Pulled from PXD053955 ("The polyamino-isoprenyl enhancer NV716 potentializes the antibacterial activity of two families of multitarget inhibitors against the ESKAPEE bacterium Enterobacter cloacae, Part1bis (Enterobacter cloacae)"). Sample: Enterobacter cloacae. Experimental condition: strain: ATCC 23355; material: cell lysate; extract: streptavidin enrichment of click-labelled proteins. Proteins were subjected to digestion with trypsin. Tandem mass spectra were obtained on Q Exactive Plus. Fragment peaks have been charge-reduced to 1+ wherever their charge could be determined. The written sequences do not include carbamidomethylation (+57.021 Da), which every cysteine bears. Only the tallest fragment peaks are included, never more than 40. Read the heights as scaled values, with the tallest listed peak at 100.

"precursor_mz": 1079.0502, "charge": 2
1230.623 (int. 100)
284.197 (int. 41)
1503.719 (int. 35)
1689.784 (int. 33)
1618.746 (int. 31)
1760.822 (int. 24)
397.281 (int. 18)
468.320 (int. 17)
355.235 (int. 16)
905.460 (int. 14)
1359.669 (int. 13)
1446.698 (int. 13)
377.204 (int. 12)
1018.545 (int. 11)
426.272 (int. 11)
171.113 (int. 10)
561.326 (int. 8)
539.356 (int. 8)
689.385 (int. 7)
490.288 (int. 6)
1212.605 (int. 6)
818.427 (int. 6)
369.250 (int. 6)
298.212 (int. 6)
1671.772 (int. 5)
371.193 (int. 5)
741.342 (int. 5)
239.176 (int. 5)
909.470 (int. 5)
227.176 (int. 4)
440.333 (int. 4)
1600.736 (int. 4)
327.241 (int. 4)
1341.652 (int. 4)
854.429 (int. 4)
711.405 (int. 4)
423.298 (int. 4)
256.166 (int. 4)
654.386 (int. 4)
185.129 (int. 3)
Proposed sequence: AVILAADGSEPDLSEQALTEK
Match confidence: 99%
Mods: none; Formula: C92H153N23O36; Calculated mass: 2156.0849 Da; Precursor mass error: +0.5 ppm; Backbone bonds with an ion: 16 of 20
Fragment assignments: 377.204 -> y3 +TEK; 490.288 -> y4 +L; 561.326 -> y5 +A; 689.385 -> y6 +Q; 818.427 -> y7 +E; 905.460 -> y8 +S; 1018.545 -> y9 +L; 1230.623 -> y11 +PD; 1359.669 -> y12 +E; 1446.698 -> y13 +S; 1503.719 -> y14 +G; 1618.746 -> y15 +D; 1689.784 -> y16 +A; 1760.822 -> y17 +A; 171.113 -> b2 +AV; 284.197 -> b3 +I; 397.281 -> b4 +L; 468.320 -> b5 +A; 539.356 -> b6 +A; 654.386 -> b7 +D; 711.405 -> b8 +G; 1212.605 -> y11-H2O; 1341.652 -> y12-H2O; 1600.736 -> y15-H2O; 1671.772 -> y16-H2O; 909.470 -> b10-H2O; 185.129 -> internal LA; 227.176 -> internal IL; 256.166 -> internal LAA; 298.212 -> internal ILA; 369.250 -> internal ILAA; 371.193 -> internal LAAD